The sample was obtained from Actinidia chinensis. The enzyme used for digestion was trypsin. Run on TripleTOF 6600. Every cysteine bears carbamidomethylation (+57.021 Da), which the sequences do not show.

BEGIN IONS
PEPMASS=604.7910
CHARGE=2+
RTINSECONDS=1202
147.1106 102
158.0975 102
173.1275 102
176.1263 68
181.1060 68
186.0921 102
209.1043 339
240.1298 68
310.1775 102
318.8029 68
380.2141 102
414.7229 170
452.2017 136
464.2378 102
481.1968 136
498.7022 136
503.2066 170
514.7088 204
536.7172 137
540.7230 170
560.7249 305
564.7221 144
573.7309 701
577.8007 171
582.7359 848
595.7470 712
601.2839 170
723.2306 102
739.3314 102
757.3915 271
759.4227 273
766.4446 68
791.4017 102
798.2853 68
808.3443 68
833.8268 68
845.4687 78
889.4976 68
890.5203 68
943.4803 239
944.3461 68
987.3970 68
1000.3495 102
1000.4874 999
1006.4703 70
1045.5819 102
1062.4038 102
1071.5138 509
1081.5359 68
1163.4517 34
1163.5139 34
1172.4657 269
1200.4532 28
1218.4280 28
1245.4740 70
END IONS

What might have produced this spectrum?
HAGWGVMASHR (confidence 99%)

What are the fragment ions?
y5 (601.2839) | y7 +GV (757.3915) | y9 +GW (1000.4874) | y10 +A (1071.5138) | b2 +HA (209.1043) | b4 +GW (452.2017) | b7 +GVM (739.3314) | a2 (181.1060)

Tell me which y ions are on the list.
y5, y7, y9 and y10.

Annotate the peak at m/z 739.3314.
The peak at m/z 739.3314 is the ion b7, which here means the first 7 residues (HAGWGVM), charge 1+.